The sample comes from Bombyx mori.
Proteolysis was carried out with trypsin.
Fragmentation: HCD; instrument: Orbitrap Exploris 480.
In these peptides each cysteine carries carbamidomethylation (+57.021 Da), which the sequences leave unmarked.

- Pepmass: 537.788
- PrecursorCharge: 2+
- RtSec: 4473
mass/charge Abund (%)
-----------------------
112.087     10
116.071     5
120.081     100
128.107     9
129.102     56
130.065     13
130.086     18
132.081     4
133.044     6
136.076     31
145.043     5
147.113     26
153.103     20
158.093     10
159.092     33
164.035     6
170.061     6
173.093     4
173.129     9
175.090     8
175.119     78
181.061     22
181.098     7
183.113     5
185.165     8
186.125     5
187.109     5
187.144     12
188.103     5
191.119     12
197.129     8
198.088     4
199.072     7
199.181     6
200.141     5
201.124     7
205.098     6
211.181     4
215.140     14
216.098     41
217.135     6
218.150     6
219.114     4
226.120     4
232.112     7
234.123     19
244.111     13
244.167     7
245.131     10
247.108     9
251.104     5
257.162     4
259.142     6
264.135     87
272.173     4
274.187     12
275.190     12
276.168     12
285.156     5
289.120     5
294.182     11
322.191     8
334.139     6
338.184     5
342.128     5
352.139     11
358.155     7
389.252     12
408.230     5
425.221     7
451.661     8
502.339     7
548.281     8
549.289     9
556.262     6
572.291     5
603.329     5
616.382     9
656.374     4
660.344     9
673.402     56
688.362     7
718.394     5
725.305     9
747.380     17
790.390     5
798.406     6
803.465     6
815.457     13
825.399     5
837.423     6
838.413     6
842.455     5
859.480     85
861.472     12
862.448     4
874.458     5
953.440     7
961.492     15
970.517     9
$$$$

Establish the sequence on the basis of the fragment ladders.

Taking the precursor at m/z 537.788 with its charge of 2+, we get a neutral mass of 1073.561 Da.

y ions, from the C-terminus, starting at water plus a proton (19.018):
y1 175.119: +156.101 = R
y2 276.168: +101.049 = T
y3 389.252: +113.084 = L/I
y4 502.339: +113.087 = L/I
y5 616.382: +114.043 = N
y6 673.402: +57.020 = G
y7 859.480: +186.078 = W
End of the y ladder to MH+: 215.09 = a gap that could be N + T, or Q + S

So far the sequence reads [215.09 Da]WGNLLTR, with masses in place of the unread parts. L = Leu or Ile.

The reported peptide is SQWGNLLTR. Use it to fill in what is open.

Gap 215.09 -> SQ (215.091)
The peptide's calculated mass is 1073.562 Da.

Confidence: confident, 99%
Fragment annotation: immonium R-NH3 (112.09), y1-NH3 (158.09), immonium W (159.09), y1 (175.12), a2 (188.10), b2-H2O (198.09), b2-NH3 (199.07), b2 (216.10), y2-NH3 (259.14), y2 (276.17), int(GNL) (285.16), int(WGN) (358.16), y3 (389.25), y4 (502.34), y5 (616.38), y6-NH3 (656.37), y6 (673.40), y7-NH3 (842.46), y7 (859.48), y8-NH3 (970.52)